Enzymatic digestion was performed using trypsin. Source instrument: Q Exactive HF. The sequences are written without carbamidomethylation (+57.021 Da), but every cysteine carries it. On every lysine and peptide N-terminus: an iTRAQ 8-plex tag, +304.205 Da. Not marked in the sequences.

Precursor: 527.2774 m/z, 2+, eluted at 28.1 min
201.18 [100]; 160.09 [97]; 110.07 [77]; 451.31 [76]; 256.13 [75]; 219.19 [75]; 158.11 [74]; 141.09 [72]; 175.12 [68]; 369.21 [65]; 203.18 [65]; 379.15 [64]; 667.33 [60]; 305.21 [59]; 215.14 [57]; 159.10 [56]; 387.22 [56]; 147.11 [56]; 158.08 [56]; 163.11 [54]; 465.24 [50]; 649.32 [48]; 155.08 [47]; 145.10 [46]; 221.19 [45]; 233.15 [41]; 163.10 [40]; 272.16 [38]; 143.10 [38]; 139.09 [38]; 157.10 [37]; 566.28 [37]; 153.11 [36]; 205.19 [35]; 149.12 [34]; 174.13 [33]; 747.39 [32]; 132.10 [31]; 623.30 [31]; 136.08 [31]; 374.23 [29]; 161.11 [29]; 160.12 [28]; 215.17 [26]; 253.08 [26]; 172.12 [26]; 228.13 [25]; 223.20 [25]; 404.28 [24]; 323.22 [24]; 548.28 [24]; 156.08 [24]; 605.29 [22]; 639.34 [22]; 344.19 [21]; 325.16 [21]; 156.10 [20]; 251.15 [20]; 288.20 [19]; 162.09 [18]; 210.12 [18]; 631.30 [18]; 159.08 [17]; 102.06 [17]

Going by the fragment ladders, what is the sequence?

Taking the precursor at m/z 527.2774 with its charge of 2+, we get a neutral mass of 1052.540 Da.

y series | from C-terminus | start H2O + H+ (19.018):
y1 132.10: +113.08 = L/I
y2 233.15: +101.05 = T
y4 387.22: +154.07 = a gap that may be G + P (this step gives no order)
Subtract the last y ion from the whole peptide (MH+): 666.33 = a stretch that the mass alone does not identify

The b ladder begins at 1.007 (a proton) and is read from the N-terminus:
b1 465.24: +464.23 = C(+57.02) with the terminal +304.21
b2 566.28: +101.04 = T
b3 667.33: +101.05 = T

Result: CTT(154.07 Da)TL, incomplete where a mass is shown. L is written for L/I.

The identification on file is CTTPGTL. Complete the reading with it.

154.07 Da is PG, whose residues add up to 154.074.
Peptide mass: 1052.548 Da (calculated).

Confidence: 0.98
Marked peaks:
* 132.10 = y1 +L
* 233.15 = y2 +T
* 387.22 = y4 +PG
* 465.24 = b1 +C
* 566.28 = b2 +T
* 667.33 = b3 +T
* 215.14 = y2-18
* 272.16 = y3-18
* 369.21 = y4-18
* 548.28 = b2-18
* 649.32 = b3-18
* 639.34 = a3